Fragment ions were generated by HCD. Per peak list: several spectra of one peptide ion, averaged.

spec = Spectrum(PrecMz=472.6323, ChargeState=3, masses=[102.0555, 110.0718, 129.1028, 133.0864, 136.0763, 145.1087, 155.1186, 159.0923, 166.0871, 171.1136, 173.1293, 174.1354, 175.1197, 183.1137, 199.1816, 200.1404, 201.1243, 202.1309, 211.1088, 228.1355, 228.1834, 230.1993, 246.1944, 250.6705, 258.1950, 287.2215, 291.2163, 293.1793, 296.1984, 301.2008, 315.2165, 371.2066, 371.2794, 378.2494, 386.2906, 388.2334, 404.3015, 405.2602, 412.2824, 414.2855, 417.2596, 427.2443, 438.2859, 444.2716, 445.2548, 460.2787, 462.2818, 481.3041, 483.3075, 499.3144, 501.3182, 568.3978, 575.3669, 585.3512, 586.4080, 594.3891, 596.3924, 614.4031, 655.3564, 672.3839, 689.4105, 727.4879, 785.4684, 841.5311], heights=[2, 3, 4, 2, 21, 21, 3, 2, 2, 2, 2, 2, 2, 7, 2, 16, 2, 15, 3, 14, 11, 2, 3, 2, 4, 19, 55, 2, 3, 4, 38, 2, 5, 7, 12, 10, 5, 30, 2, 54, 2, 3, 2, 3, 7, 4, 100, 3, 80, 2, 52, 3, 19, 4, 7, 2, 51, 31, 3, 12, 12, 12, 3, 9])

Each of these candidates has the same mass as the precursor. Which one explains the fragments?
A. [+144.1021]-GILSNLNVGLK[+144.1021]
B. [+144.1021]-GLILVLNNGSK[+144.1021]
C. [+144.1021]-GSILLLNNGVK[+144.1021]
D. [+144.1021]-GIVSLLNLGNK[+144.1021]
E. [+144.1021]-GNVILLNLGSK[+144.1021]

D, that is, [+144.1021]-GIVSLLNLGNK[+144.1021].

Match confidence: 99%
Fragment annotation: 291.2163 y1+ +K[+144.1021] | 405.2602 y2+ +N | 462.2818 y3+ +G | 575.3669 y4+ +L | 689.4105 y5+ +N | 202.1309 b1+ +[+144.1021]-G | 315.2165 b2+ +I | 414.2855 b3+ +V | 501.3182 b4+ +S | 614.4031 b5+ +L | 727.4879 b6+ +L | 841.5311 b7+ +N | 388.2334 y2-NH3+ | 444.2716 y3-H2O+ | 445.2548 y3-NH3+ | 672.3839 y5-NH3+ | 785.4684 y6-NH3+ | 483.3075 b4-H2O+ | 596.3924 b5-H2O+ | 174.1354 a1+ | 287.2215 a2+ | 386.2906 a3+ | 586.4080 a5+ | 171.1136 internal LG | 173.1293 internal SL-CO | 183.1137 internal SL-H2O | 200.1404 internal LN-CO | 201.1243 internal SL | 228.1355 internal LN | 145.1087 cleaved tag